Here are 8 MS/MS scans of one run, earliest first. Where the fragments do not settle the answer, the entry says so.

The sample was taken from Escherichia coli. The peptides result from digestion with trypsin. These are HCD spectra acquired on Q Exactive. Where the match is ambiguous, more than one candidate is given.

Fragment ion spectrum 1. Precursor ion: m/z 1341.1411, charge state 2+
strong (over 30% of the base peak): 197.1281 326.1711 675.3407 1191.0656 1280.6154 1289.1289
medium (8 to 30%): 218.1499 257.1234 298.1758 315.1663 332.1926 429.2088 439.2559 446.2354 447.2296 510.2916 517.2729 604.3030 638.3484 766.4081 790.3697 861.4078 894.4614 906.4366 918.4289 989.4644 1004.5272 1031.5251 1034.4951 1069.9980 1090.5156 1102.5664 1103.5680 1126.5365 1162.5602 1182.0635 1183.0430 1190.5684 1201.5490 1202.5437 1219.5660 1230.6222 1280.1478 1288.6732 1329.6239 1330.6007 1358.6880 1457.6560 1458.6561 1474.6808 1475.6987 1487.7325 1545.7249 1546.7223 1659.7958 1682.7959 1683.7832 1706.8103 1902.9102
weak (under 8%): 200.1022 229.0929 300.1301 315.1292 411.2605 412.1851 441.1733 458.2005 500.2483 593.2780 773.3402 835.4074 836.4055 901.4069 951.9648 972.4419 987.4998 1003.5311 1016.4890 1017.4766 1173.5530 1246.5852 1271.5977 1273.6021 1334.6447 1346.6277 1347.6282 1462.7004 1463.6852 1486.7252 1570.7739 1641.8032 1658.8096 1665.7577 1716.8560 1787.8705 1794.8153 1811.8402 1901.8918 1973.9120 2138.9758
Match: [Carbamidomethyl]-LMEIAQQQHAQQQTAGADASANNAK
Confidence: 50%
Fragment matches: 200.1022 [int AGA], 218.1499 [y2], 300.1301 [int ANN], 315.1292 [int AGAD], 315.1663 [y3-NH3], 332.1926 [y3], 429.2088 [y4-NH3], 446.2354 [y4], 500.2483 [y5-NH3], 517.2729 [y5], 604.3030 [y6], 675.3407 [y7], 773.3402 [y8-NH3], 790.3697 [y8], 861.4078 [y9], 901.4069 [y10-NH3], 918.4289 [y10], 972.4419 [y11-NH3], 989.4644 [y11], 1090.5156 [y12], 1182.0635 [y23-NH3++], 1190.5684 [y23++], 1201.5490 [y13-NH3], 1202.5437 [y13-NH3 M+1], 1346.6277 [y14], 1347.6282 [y14 M+1], 1457.6560 [y15-NH3], 1458.6561 [y15-NH3 M+1], 1474.6808 [y15], 1545.7249 [y16], 1546.7223 [y16 M+1], 1665.7577 [y17-NH3], 1682.7959 [y17]

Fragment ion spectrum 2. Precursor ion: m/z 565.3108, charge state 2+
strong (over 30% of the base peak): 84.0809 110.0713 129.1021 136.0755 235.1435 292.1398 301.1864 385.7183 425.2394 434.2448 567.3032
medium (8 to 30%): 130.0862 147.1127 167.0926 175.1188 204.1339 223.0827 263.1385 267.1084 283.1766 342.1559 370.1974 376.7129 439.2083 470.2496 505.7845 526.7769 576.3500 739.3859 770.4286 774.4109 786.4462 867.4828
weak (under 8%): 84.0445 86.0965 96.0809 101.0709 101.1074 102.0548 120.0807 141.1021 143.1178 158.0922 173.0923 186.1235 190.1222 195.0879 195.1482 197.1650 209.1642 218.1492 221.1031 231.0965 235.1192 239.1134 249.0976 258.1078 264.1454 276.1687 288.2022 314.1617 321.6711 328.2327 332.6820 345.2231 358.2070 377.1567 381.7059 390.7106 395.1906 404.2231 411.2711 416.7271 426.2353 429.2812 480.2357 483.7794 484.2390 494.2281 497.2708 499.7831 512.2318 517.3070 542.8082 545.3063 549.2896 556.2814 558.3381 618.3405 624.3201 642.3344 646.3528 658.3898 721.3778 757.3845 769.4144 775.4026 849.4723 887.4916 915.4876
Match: YVPH[Carbamidomethyl]FKPGK
Confidence: 75%
Fragment matches: 84.0809 [imm. K-NH3], 101.1074 [imm. K], 110.0713 [imm. H], 120.0807 [imm. F], 129.1021 [y1-H2O], 130.0862 [y1-NH3], 136.0755 [imm. Y], 147.1127 [y1], 186.1235 [y2-H2O], 204.1339 [y2], 235.1435 [a2], 263.1385 [b2], 264.1454 [int PH[Carbamidomethyl]-CO], 276.1687 [int FK], 283.1766 [y3-H2O], 292.1398 [int PH[Carbamidomethyl]], 301.1864 [y3], 314.1617 [int H[Carbamidomethyl]F-CO], 342.1559 [int H[Carbamidomethyl]F], 385.7183 [y6++], 411.2711 [y4-H2O], 429.2812 [y4], 434.2448 [y7++], 439.2083 [int PH[Carbamidomethyl]F], 470.2496 [int H[Carbamidomethyl]FK], 483.7794 [y8++], 567.3032 [int PH[Carbamidomethyl]FK], 576.3500 [y5], 721.3778 [int PH[Carbamidomethyl]FKPG], 770.4286 [y6], 867.4828 [y7]

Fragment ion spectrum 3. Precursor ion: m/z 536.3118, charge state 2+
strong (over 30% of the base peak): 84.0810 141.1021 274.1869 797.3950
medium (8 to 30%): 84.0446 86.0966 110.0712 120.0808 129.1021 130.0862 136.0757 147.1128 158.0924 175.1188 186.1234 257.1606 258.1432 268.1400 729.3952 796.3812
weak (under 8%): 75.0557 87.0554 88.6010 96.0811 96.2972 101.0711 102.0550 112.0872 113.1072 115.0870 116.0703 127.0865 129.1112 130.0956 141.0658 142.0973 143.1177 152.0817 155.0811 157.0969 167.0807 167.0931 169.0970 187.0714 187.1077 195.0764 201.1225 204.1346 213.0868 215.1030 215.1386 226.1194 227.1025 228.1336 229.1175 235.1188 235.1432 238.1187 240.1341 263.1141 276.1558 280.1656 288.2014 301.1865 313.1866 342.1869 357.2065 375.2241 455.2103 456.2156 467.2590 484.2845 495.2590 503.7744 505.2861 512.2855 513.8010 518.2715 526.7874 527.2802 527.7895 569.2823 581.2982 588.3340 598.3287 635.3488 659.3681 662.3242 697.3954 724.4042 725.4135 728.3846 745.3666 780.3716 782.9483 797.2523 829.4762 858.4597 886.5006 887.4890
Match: [Carbamidomethyl]-KGGLANVVEK
Confidence: 45%
Next best: K[Carbamidomethyl]GGLANVVEK, probability 20%
Fragment matches, taking the likeliest candidate: 84.0446 [imm. E-H2O], 84.0810 [imm. K-NH3], 86.0966 [imm. L/I], 87.0554 [imm. N], 102.0550 [imm. E], 129.1021 [y1-H2O], 130.0862 [y1-NH3], 147.1128 [y1], 186.1234 [b1], 226.1194 [b2-NH3], 258.1432 [y2-H2O], 276.1558 [y2], 357.2065 [y3-H2O], 375.2241 [y3], 467.2590 [b5-NH3], 484.2845 [b5], 527.7895 [precursor-NH3++], 581.2982 [b6-NH3], 588.3340 [y5], 598.3287 [b6], 659.3681 [y6], 697.3954 [b7], 829.4762 [y8], 886.5006 [y9]

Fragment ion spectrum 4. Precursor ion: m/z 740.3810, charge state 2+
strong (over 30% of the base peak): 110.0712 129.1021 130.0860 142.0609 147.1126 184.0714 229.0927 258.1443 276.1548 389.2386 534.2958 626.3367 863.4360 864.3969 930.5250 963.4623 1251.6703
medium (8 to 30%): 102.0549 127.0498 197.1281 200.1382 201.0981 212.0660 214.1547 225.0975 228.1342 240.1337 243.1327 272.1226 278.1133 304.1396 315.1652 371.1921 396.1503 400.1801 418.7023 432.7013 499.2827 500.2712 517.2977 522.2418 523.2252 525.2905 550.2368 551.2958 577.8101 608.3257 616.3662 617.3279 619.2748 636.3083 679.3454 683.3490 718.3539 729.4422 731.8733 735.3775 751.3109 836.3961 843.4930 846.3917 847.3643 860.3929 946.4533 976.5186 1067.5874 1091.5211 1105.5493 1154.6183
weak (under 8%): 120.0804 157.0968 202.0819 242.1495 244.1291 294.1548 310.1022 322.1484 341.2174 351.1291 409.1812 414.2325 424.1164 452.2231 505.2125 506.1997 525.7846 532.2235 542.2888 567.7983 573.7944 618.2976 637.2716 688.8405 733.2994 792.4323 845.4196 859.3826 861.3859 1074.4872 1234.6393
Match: [Carbamidomethyl]-GNPSHSNLVQIEK
Confidence: 70%
Fragment matches: 102.0549 [imm. E], 110.0712 [imm. H], 129.1021 [y1-H2O], 130.0860 [y1-NH3], 147.1126 [y1], 184.0714 [int SN-H2O], 200.1382 [int NL-CO], 201.0981 [a2], 202.0819 [int SN], 212.0660 [b2-NH3], 214.1547 [int QI-CO], 225.0975 [int SH], 228.1342 [int NL], 229.0927 [b2], 242.1495 [int QI], 243.1327 [int IE], 258.1443 [y2-H2O], 276.1548 [y2], 304.1396 [int PSH-H2O], 315.1652 [int SNL], 322.1484 [int PSH], 341.2174 [int LVQ], 371.1921 [int QIE], 389.2386 [y3], 396.1503 [b4-NH3], 409.1812 [int PSHS], 414.2325 [int SNLV], 432.7013 [b8++], 452.2231 [int HSNL], 499.2827 [y4-H2O], 500.2712 [y4-NH3], 517.2977 [y4], 522.2418 [a5], 523.2252 [int PSHSN], 525.2905 [y9-H2O++], 525.7846 [y9-NH3++], 532.2235 [b5-H2O], 534.2958 [y9++], 550.2368 [b5], 577.8101 [y10++], 616.3662 [y5], 617.3279 [y11-H2O++], 626.3367 [y11++], 636.3083 [int PSHSNL], 637.2716 [b6], 731.8733 [precursor-NH3++], 733.2994 [b7-H2O], 751.3109 [b7], 836.3961 [a8], 843.4930 [y7], 846.3917 [b8-H2O], 847.3643 [b8-NH3], 864.3969 [b8], 930.5250 [y8], 963.4623 [b9], 1067.5874 [y9], 1074.4872 [b10-NH3], 1091.5211 [b10], 1154.6183 [y10], 1234.6393 [y11-NH3], 1251.6703 [y11]

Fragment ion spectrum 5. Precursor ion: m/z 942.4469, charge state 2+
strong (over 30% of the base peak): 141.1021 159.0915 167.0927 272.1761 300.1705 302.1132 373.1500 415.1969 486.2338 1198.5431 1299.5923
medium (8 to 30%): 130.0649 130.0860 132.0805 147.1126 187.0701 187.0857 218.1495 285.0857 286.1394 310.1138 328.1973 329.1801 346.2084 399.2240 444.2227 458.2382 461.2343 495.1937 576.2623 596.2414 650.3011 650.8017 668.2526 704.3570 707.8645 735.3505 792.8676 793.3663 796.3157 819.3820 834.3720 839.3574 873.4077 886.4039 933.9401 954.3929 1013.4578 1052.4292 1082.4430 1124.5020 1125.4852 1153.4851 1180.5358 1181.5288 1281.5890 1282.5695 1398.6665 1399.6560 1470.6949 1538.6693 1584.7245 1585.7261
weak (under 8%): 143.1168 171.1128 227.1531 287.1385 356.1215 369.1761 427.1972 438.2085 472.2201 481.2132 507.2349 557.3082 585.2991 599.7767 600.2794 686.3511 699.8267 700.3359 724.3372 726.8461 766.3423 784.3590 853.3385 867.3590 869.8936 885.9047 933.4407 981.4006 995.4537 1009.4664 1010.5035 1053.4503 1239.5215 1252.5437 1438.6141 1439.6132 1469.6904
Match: LWDAVTGQH[Carbamidomethyl]DKDDQAK
Confidence: 90%
Chemical formula: C80H122N24O29 | Share of listed intensity explained: 68% | Source protein: Potassium binding protein Kbp (kbp, P0ADE6)
Fragment matches: 130.0860 [y1-NH3], 143.1168 [int AV-CO], 147.1126 [y1], 159.0915 [imm. W], 171.1128 [int AV], 187.0701 [int DA], 218.1495 [y2], 272.1761 [a2], 286.1394 [int DAV], 300.1705 [b2], 302.1132 [int WD], 310.1138 [int H[Carbamidomethyl]D], 328.1973 [y3-H2O], 329.1801 [y3-NH3], 346.2084 [y3], 373.1500 [int WDA], 415.1969 [b3], 438.2085 [int H[Carbamidomethyl]DK], 458.2382 [a4], 461.2343 [y4], 472.2201 [int WDAV], 481.2132 [int TGQH[Carbamidomethyl]], 486.2338 [b4], 495.1937 [int GQH[Carbamidomethyl]D], 507.2349 [y8++], 557.3082 [a5], 576.2623 [y5], 585.2991 [b5], 599.7767 [y10++], 600.2794 [y10++ M+1], 650.3011 [y11++], 650.8017 [y11++ M+1], 686.3511 [b6], 699.8267 [y12++], 704.3570 [y6], 735.3505 [y13++], 784.3590 [y14-NH3++], 792.8676 [y14++], 793.3663 [y14++ M+1], 819.3820 [y7], 885.9047 [y15++], 933.4407 [precursor-H2O++], 933.9401 [precursor-NH3++], 995.4537 [y8-H2O], 1013.4578 [y8], 1124.5020 [y9-NH3], 1180.5358 [b10], 1181.5288 [b10 M+1], 1198.5431 [y10], 1281.5890 [y11-H2O], 1282.5695 [y11-NH3], 1299.5923 [y11], 1398.6665 [y12], 1469.6904 [y13], 1470.6949 [y13 M+1], 1584.7245 [y14], 1585.7261 [y14 M+1]

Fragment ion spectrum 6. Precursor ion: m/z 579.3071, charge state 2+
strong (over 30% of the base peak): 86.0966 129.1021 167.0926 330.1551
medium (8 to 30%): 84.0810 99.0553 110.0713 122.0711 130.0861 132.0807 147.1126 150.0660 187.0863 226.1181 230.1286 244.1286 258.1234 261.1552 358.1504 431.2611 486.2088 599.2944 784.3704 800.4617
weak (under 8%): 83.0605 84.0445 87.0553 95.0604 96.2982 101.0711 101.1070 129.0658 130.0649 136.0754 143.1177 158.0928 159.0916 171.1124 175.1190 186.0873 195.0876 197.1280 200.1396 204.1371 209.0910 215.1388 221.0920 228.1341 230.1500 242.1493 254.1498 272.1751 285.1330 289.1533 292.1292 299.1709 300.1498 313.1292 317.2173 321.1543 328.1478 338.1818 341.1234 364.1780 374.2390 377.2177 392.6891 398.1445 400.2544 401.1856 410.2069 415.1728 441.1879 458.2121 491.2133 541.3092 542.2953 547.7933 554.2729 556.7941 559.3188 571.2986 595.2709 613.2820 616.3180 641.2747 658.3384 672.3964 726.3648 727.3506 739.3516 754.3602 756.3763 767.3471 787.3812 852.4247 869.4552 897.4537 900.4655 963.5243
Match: [Carbamidomethyl]-HYGALQGLNK
Confidence: 60%
Next best: H[Carbamidomethyl]YGALQGLNK, probability 30%
Source protein: 2,3-bisphosphoglycerate-dependent phosphoglycerate mutase (gpmA, P62709)
Fragment matches, taking the likeliest candidate: 84.0445 [imm. Q-NH3], 84.0810 [imm. K-NH3], 86.0966 [imm. L/I], 87.0553 [imm. N], 101.0711 [imm. Q], 101.1070 [imm. K], 110.0713 [imm. H], 129.0658 [int GA], 129.1021 [y1-H2O], 130.0861 [y1-NH3], 136.0754 [imm. Y], 143.1177 [int GL-CO], 147.1126 [y1], 158.0928 [int QG-CO], 167.0926 [a1], 171.1124 [int GL], 186.0873 [int QG], 195.0876 [b1], 200.1396 [int LN-CO], 221.0920 [int YG], 228.1341 [int LN], 242.1493 [int LQ], 244.1286 [y2-NH3], 261.1552 [y2], 292.1292 [int YGA], 299.1709 [int LQG], 300.1498 [b5++], 330.1551 [a2], 358.1504 [b2], 364.1780 [b6++], 374.2390 [y3], 392.6891 [b7++], 415.1728 [b3], 431.2611 [y4], 458.2121 [a4], 486.2088 [b4], 542.2953 [y5-NH3], 559.3188 [y5], 571.2986 [a5], 599.2944 [b5], 672.3964 [y6], 727.3506 [b6], 756.3763 [a7], 767.3471 [b7-NH3], 784.3704 [b7], 800.4617 [y8], 869.4552 [a8], 897.4537 [b8], 963.5243 [y9]

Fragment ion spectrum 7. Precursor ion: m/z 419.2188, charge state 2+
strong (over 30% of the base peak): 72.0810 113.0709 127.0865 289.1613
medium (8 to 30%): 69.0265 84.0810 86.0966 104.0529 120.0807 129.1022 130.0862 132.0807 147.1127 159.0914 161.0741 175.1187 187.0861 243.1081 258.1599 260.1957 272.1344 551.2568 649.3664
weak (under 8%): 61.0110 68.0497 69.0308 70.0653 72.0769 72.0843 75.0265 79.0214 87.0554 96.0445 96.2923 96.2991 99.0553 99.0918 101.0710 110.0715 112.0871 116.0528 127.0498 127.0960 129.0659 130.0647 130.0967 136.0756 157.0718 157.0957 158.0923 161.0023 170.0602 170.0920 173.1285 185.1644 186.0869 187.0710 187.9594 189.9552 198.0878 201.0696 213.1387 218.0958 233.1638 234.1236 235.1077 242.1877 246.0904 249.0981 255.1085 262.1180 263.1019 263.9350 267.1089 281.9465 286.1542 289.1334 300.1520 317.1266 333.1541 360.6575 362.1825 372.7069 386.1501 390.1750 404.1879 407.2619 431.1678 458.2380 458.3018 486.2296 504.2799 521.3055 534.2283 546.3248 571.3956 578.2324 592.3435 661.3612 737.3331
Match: [Carbamidomethyl]-MGANFLK
Confidence: 75%
Fragment matches: 84.0810 [imm. K-NH3], 86.0966 [imm. L/I], 87.0554 [imm. N], 104.0529 [imm. M], 120.0807 [imm. F], 129.1022 [y1-H2O], 130.0862 [y1-NH3], 147.1127 [y1], 161.0741 [a1], 218.0958 [a2], 242.1877 [y2-H2O], 243.1081 [int GAN], 246.0904 [b2], 260.1957 [y2], 289.1334 [a3], 317.1266 [b3], 333.1541 [int ANF], 390.1750 [int GANF], 407.2619 [y3], 431.1678 [b4], 504.2799 [y4-NH3], 521.3055 [y4], 578.2324 [b5], 592.3435 [y5], 649.3664 [y6]

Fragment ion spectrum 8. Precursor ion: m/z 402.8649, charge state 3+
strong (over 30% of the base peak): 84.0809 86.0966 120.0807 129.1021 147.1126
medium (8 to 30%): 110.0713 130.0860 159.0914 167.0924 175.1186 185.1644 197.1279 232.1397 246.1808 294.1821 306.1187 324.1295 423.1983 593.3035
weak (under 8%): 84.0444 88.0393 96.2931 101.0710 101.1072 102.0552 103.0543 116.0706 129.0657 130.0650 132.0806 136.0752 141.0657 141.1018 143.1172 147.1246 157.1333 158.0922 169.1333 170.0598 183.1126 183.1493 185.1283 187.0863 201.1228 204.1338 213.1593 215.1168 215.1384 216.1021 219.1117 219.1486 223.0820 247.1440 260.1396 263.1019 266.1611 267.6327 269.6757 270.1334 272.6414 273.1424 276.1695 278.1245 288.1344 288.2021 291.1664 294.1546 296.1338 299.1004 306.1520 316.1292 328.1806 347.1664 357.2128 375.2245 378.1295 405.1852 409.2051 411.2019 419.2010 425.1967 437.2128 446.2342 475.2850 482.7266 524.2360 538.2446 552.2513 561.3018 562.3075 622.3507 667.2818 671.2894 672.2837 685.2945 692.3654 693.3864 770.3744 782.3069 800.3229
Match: IEH[Carbamidomethyl]VFDDFK
Confidence: 50%
Next best: [Carbamidomethyl]-IEHVFDDFK, probability 20%
Fragment matches, taking the likeliest candidate: 84.0444 [imm. E-H2O], 84.0809 [imm. K-NH3], 86.0966 [imm. L/I], 88.0393 [imm. D], 101.1072 [imm. K], 102.0552 [imm. E], 110.0713 [imm. H], 120.0807 [imm. F], 129.1021 [y1-H2O], 130.0860 [y1-NH3], 147.1126 [y1], 215.1384 [a2], 219.1117 [b3++], 276.1695 [y2-H2O], 294.1821 [y2], 378.1295 [int FDD], 405.1852 [int EH[Carbamidomethyl]V-H2O], 409.2051 [y3], 419.2010 [b3-H2O], 423.1983 [int EH[Carbamidomethyl]V], 437.2128 [b3], 482.7266 [y7++], 524.2360 [y4], 538.2446 [y8-H2O++], 770.3744 [y6]